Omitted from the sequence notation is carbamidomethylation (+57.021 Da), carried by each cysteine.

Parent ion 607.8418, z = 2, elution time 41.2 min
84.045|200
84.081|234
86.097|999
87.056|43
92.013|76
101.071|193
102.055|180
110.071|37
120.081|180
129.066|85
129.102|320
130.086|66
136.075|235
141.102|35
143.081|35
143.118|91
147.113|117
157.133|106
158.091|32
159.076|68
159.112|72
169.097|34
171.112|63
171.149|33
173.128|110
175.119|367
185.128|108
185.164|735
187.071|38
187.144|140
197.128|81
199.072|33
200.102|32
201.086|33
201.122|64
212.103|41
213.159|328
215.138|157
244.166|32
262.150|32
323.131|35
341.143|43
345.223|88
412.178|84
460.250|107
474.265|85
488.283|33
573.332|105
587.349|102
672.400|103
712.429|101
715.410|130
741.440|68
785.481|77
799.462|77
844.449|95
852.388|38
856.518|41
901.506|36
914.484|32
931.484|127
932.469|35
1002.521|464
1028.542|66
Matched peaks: 175.119 is y1, 345.223 is y3, 474.265 is y4, 587.349 is y5, 715.410 is y6, 844.449 is y7, 931.484 is y8, 1002.521 is y9, 213.159 is b2, 158.091 is y1-NH3, 185.164 is a2, 143.118 is int. VA-CO, 159.076 is int. AS, 171.112 is int. VA, 201.086 is int. EA, 84.045 is imm E-H2O, 86.097 is imm L/I, 101.071 is imm Q, 102.055 is imm E
Peptide candidates: {"LVASEQIEAVR": 0.99}
Modified residues: none
Molecular formula: C52H91N15O18
Monoisotopic mass: 1213.6667 Da
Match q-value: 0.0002
Observed mass: 1213.669 Da

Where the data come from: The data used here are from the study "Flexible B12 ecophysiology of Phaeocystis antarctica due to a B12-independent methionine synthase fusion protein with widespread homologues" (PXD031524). Sample origin: Phaeocystis antarctica. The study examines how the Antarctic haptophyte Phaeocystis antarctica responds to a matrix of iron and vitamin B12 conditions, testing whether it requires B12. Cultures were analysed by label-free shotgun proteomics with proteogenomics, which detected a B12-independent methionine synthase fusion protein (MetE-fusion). The peptides come from proteins digested with trypsin. These spectra were measured on Q Exactive.